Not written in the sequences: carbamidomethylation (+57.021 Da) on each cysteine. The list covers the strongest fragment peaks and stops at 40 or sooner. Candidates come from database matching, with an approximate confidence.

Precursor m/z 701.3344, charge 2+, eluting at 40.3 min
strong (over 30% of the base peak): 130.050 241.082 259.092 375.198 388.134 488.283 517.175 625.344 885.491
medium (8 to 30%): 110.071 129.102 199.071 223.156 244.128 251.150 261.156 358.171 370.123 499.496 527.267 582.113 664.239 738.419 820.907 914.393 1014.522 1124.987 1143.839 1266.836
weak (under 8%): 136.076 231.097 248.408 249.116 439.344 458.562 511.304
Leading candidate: (ac)-SEEEFIHINNK
Confidence: confident
Elemental formula: C61H92N16O22; Monoisotopic mass: 1400.6572 Da; Precursor mass error: -2.1 ppm; Matched intensity: 85%; Backbone bonds with an ion: 9 of 10; Protein: Lysine--tRNA ligase (KARS1, Q15046); Taxon: Homo sapiens; Measured neutral mass: 1400.654 Da; Stretches of unproven order: N10-K11
Ion assignments:
imm(H): 110.071
y1-H2O: 129.102
b1: 130.050
int(IH-CO): 223.156
a2: 231.097
b2-H2O: 241.082
y2-NH3: 244.128
int(IH): 251.150
b2: 259.092
y2: 261.156
y3-NH3: 358.171
b3-H2O: 370.123
y3: 375.198
b3: 388.134
y4: 488.283
int(FIHI): 511.304
b4: 517.175
y5: 625.344
b5: 664.239
y6: 738.419
y7: 885.491
b7: 914.393
y8: 1014.522

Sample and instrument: Taxon: Homo sapiens. Protease: trypsin. Acquired with HCD fragmentation.